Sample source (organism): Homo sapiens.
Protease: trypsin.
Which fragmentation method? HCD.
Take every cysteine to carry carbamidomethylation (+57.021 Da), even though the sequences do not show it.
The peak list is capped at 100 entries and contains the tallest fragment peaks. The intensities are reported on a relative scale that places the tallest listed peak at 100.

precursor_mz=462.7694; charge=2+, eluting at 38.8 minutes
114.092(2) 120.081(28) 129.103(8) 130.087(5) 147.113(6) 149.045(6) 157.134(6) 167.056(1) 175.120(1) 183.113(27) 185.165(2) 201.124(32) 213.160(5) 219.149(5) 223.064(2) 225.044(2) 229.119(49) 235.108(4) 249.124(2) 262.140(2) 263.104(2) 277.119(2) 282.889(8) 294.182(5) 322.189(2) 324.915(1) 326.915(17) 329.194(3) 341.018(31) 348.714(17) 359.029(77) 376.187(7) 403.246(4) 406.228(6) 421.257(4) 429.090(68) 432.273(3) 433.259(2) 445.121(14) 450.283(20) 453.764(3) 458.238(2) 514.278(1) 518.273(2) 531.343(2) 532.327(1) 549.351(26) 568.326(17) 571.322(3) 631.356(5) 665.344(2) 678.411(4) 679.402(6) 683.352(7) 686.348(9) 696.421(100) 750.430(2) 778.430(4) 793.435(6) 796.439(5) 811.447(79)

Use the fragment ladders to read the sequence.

The precursor's neutral mass is 923.524 Da, given m/z 462.7694 and charge 2+.

y series read C-terminus first; origin at water plus a proton (19.018):
y1 147.113: +128.095 = K
y2 294.182: +147.069 = F
y3 450.283: +156.101 = R
y4 549.351: +99.068 = V
y5 696.421: +147.070 = F
y6 811.447: +115.026 = D
End of the y ladder to MH+: 113.08 = L/I

b series, read from the N-terminus, beginning at a proton (1.007):
b2 229.119: +228.112 = a gap that fits D + L/I, or E + V, or M + P (order open)
b3 376.187: +147.068 = F
b5 631.356: +255.169 = a gap that fits R + V (order open)
b6 778.430: +147.074 = F
From the end of the b ladder to the whole peptide (MH+, less water): 128.09 = K

The matched sequence, IDFVRFK, has a theoretical mass of 923.523 Da. The masses do not tell L from I, so that choice is not read from the ladders.

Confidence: high
Assignments: 120.08 -> imm F; 129.10 -> y1-H2O; 130.09 -> y1-NH3; 147.11 -> y1; 201.12 -> a2; 229.12 -> b2; 235.11 -> internal-DF-CO; 263.10 -> internal-DF; 294.18 -> y2; 348.71 -> y5++; 376.19 -> b3; 403.25 -> internal-FVR; 406.23 -> y6++; 432.27 -> y3-H2O; 433.26 -> y3-NH3; 450.28 -> y3; 453.76 -> precursor-H2O++; 518.27 -> internal-DFVR; 531.34 -> y4-H2O; 532.33 -> y4-NH3; 549.35 -> y4; 631.36 -> b5; 696.42 -> y5; 750.43 -> a6; 778.43 -> b6; 793.44 -> y6-H2O; 811.45 -> y6